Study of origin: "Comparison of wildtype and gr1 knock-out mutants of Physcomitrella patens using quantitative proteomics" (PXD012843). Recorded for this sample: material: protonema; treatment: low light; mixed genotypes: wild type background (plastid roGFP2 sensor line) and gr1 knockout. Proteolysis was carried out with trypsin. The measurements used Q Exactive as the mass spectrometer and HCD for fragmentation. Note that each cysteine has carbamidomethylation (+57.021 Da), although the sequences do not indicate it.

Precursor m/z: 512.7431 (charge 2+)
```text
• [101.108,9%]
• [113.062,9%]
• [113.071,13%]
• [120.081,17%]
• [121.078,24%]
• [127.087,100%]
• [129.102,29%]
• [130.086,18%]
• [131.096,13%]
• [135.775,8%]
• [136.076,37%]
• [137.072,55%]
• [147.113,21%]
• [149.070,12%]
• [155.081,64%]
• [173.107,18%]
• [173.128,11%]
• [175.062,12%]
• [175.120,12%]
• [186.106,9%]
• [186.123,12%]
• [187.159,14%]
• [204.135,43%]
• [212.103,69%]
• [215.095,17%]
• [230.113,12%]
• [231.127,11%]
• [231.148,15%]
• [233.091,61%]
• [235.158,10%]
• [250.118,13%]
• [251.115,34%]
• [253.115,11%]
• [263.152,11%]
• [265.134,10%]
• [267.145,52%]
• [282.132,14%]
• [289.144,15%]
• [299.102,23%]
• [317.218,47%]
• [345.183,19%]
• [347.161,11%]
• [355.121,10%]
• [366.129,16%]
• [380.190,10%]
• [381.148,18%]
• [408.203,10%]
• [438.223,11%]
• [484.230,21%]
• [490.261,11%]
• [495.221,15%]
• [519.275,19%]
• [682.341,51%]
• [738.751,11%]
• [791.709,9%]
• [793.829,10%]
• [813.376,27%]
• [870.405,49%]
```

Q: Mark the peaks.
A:
101.108 → immonium K
127.087 → a(2)
129.102 → y(1)-H2O
130.086 → y(1)-NH3
136.076 → immonium Y
137.072 → b(2)-H2O
147.113 → y(1)
155.081 → b(2)
186.123 → y(2)-H2O
204.135 → y(2)
212.103 → b(3)
317.218 → y(3)
366.129 → int. YSD
484.230 → y(9)++
519.275 → y(5)
682.341 → y(6)
813.376 → y(7)
870.405 → y(8)

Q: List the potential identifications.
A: GPGMYSDIGK
Match probability: 99%
Could also be: -

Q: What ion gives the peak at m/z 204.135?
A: m/z 204.135 is y(2): the last 2 residues (GK), charge 1+.

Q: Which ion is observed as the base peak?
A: You are looking at a(2) at m/z 127.087, which corresponds to the first 2 residues (GP), charge 1+, minus CO.

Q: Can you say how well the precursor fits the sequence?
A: Theoretical m/z 512.7420; mass error +2.1 ppm.

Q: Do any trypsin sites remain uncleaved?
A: None present.